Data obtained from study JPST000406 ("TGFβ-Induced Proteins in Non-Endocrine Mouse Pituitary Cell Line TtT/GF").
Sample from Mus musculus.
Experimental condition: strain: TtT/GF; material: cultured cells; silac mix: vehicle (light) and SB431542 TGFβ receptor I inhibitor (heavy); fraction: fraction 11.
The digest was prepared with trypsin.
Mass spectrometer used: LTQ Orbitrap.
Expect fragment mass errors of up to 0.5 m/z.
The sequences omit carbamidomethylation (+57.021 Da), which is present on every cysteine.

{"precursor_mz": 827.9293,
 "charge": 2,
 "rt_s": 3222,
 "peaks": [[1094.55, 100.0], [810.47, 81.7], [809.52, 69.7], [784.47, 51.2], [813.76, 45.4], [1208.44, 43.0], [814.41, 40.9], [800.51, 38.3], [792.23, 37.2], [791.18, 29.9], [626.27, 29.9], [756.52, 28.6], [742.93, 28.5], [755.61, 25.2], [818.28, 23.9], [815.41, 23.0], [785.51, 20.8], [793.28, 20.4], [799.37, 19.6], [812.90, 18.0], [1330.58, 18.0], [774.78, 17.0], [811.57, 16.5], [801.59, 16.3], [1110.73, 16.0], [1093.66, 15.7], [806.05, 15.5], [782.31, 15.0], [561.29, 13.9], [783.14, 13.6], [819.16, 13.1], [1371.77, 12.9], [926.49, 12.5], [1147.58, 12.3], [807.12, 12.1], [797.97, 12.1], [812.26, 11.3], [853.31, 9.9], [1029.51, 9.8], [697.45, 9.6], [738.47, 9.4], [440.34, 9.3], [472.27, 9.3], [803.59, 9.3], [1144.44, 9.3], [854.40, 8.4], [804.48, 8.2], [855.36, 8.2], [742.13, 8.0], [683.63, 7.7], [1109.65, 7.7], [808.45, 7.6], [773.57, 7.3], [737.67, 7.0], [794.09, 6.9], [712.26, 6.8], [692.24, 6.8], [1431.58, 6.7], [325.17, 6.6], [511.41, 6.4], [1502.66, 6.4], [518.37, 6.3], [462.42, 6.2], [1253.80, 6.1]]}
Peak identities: y3 +TAK(+6) at 325.17; y4 +W at 511.41; y5 +D at 626.27; y6 +A at 697.45; y8 +TQ at 926.49; y10 +PA at 1094.55; y11 +N at 1208.44; y12 +Y at 1371.77; y13^2 +I at 742.93; y14^2 +V at 792.23; b5 at 561.29; b10 at 1029.51; b11 +D at 1144.44; b12 +W at 1330.58; b13 +T at 1431.58; b14 +A at 1502.66; y7-NH3 at 808.45; b7-NH3 at 712.26; b8-H2O at 812.26
Proposed sequence: AVIYNPATQADWTAK(+6) (0.99)
Monoisotopic mass: 1653.8458 Da
Precursor mass error: -1.1 ppm
Share of listed intensity explained: 31%
Stretches of unproven order: P6-A7, T8-Q9